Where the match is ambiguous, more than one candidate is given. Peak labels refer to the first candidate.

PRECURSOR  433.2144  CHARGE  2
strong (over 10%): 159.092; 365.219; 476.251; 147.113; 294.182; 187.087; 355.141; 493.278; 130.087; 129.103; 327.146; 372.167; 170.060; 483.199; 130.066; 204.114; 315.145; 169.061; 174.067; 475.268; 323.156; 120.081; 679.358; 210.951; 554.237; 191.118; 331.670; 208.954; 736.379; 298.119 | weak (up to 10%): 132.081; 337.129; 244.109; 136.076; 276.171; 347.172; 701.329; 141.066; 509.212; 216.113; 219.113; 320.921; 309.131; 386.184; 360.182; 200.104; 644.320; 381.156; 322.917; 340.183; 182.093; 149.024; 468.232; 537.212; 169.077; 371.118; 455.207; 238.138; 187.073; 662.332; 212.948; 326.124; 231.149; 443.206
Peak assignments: {"147.113": "y1 +K", "294.182": "y2 +F", "365.219": "y3 +A", "493.278": "y4 +Q", "679.358": "y5 +W", "340.183": "y5^2", "736.379": "y6 +G", "187.073": "b2 +Q(deam)G", "129.103": "y1-H2O", "130.087": "y1-NH3", "276.171": "y2-H2O", "475.268": "y4-H2O", "476.251": "y4-NH3", "662.332": "y5-NH3", "331.670": "y5-NH3^2", "360.182": "y6-NH3^2", "169.061": "b2-H2O", "355.141": "b3-H2O", "483.199": "b4-H2O", "554.237": "b5-H2O", "191.118": "AF-CO internal", "200.104": "QA internal", "216.113": "GW-CO internal", "219.113": "AF internal", "244.109": "GW internal", "315.145": "WQ internal", "347.172": "QAF internal", "372.167": "GWQ internal", "386.184": "WQA internal", "443.206": "GWQA internal", "120.081": "imm. F", "159.092": "imm. W"}
Interpretation: Q(deam)GWQAFK
Match confidence: 99%
Monoisotopic mass: 864.4130 Da
Precursor error: +1.4 ppm
Share of listed intensity explained: 73%
Bond coverage: 6 of 6
Protein: Sclerostin (SOST, Q9BQB4)
Protein positions: 24-30
Organism: Homo sapiens
Precursor neutral mass: 864.414 Da
Stretches of unproven order: none

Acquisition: The sample was sourced from Homo sapiens. Fragmentation method: HCD.